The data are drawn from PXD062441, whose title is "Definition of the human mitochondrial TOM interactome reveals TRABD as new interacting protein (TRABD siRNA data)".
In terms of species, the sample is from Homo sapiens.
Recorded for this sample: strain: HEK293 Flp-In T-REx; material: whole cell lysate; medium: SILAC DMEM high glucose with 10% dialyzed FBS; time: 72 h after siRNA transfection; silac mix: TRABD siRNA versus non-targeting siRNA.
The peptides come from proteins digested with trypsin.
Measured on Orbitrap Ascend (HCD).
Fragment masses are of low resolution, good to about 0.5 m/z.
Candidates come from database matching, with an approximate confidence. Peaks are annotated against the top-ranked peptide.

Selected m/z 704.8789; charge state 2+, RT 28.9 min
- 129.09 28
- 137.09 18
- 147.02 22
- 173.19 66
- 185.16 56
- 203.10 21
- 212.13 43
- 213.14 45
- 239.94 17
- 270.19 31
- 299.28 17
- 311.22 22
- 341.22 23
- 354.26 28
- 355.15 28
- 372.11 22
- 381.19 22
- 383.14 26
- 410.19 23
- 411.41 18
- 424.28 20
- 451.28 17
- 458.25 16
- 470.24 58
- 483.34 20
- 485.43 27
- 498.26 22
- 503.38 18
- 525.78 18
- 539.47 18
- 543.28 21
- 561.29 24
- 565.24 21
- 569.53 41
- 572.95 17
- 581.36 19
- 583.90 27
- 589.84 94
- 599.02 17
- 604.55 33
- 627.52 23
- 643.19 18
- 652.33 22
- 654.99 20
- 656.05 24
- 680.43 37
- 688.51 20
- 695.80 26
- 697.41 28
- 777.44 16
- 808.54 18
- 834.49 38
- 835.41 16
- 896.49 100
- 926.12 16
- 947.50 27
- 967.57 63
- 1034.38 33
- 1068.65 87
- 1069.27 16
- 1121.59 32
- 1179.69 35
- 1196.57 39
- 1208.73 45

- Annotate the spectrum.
  137.09 (y1-H2O), 185.16 (a2), 213.14 (b2), 270.19 (y2), 341.22 (b3), 381.19 (y3-H2O), 424.28 (b4-H2O), 470.24 (y4), 485.43 (a5), 569.53 (y5), 599.02 (y11^2), 695.80 (parent-H2O^2), 697.41 (y6), 896.49 (y8), 967.57 (y9), 1068.65 (y10), 1121.59 (b11-H2O), 1196.57 (y11)

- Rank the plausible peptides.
  LVQTAAQQVAEDK(+8.01)
Probability: 0.99
Not ruled out: none

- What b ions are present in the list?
  b2 and b3.